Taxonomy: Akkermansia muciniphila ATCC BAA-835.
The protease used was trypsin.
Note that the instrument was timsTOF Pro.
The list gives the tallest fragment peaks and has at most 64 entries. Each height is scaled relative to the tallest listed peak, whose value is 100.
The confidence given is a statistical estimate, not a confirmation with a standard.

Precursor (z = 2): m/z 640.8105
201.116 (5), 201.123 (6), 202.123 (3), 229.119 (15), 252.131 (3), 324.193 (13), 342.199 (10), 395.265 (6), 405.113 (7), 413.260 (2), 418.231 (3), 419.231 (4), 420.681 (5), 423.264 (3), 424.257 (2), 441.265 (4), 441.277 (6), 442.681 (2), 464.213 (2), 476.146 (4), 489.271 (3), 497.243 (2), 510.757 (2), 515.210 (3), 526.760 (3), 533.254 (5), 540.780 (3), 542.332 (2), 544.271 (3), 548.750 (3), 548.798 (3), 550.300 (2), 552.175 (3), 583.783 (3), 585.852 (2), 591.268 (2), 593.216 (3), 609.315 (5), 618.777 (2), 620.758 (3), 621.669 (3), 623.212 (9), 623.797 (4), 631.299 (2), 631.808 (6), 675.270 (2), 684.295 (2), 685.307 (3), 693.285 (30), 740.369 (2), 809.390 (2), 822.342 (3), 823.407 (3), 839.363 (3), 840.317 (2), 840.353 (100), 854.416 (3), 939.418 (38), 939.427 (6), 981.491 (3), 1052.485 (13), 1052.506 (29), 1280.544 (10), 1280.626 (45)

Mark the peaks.
418.231 is y4 | 533.254 is y5 | 693.285 is y6 | 840.353 is y7 | 420.681 is y7++ | 939.427 is y8 | 1052.506 is y9 | 526.760 is y9++ | 229.119 is b2 | 342.199 is b3 | 441.265 is b4 | 675.270 is y6-H2O | 822.342 is y7-H2O | 324.193 is b3-H2O | 423.264 is b4-H2O | 201.123 is a2 | 631.808 is p-H2O++ | 476.146 is internal C[+57.0215]DEA | 552.175 is internal FC[+57.0215]DE

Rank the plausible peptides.
- EVLVFC[+57.0215]DEAAK (confidence 0.99)

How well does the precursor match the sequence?
That is an error of -4.2 ppm, since the calculated m/z is 640.8132.